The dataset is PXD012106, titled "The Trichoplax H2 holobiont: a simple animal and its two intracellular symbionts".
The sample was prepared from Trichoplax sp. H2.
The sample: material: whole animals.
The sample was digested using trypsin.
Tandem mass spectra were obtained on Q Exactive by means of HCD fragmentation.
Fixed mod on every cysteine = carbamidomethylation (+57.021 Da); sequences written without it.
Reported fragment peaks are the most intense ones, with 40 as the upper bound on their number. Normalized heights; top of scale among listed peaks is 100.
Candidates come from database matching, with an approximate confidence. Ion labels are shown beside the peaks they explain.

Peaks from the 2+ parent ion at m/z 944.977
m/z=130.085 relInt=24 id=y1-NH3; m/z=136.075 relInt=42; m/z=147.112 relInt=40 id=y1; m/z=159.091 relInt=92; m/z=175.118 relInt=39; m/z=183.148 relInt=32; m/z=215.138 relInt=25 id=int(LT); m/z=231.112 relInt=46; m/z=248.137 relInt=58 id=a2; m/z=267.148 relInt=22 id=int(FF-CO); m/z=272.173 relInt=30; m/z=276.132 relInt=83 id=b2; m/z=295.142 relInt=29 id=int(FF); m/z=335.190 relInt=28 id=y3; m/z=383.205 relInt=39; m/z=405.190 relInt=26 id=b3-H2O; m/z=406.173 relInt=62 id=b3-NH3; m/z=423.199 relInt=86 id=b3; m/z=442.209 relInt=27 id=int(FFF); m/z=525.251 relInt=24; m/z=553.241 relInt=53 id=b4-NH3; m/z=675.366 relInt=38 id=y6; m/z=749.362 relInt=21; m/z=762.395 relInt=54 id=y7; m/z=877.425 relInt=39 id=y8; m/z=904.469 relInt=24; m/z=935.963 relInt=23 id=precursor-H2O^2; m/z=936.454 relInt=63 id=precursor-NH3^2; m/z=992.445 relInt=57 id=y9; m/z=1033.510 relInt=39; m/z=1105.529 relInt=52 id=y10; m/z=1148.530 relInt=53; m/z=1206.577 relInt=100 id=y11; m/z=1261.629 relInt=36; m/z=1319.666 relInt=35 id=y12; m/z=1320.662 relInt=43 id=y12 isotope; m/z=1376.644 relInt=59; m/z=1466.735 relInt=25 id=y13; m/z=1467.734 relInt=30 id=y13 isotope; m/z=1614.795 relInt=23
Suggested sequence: QFFFLTLDDSPKDSTK
Confidence: fairly high
Modified residues: none; Molecular formula: C87H129N19O28; Theoretical neutral mass: 1887.9254 Da; Share of listed intensity explained: 65%; Bond coverage: 11 of 15; Source protein: Angiotensin-converting enzyme (TRIADDRAFT_37492, B3RUA8); Residues: 8-23; Residues whose order the peaks leave open: Q1-F2, P11-D13, S14-T15